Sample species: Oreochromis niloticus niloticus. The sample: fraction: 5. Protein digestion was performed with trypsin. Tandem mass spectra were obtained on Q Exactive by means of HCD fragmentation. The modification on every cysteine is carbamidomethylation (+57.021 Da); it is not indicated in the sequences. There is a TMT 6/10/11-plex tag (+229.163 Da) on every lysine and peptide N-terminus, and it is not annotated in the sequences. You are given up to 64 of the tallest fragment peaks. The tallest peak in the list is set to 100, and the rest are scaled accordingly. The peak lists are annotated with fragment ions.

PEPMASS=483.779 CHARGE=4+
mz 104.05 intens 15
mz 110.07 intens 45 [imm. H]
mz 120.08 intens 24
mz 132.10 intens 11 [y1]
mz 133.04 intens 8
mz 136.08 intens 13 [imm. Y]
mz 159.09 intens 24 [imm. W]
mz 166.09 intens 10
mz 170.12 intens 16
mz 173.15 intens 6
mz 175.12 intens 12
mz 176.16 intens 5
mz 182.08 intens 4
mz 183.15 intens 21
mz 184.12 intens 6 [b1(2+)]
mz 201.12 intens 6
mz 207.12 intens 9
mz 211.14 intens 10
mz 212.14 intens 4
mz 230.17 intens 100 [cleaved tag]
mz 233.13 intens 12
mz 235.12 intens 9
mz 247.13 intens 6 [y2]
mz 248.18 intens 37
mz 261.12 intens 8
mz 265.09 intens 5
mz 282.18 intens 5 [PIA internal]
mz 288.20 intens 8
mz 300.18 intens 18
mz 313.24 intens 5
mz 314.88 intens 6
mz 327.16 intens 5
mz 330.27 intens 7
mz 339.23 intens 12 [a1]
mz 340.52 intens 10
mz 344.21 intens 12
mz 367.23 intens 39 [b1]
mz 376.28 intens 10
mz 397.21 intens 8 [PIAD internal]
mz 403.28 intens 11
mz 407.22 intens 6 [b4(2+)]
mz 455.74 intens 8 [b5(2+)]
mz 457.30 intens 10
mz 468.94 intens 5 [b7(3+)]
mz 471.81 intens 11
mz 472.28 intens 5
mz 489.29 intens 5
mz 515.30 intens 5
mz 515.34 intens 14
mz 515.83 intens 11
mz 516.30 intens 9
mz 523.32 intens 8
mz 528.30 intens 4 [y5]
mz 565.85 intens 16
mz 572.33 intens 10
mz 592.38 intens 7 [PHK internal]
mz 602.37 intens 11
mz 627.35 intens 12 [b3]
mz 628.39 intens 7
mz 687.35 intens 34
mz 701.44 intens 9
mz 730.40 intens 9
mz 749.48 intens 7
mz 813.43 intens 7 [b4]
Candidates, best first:
* HPYWPHKPIADL (secure, 99%)
Cleavages seen: 7 of 11 | From protein: ATP synthase subunit d, mitochondrial (ATP5PD, I3J116) | Position in protein: 150-161 | Observed mass: 1931.087 Da | Order not fixed by the main ion series: P2-Y3, H6-K7, P8-A10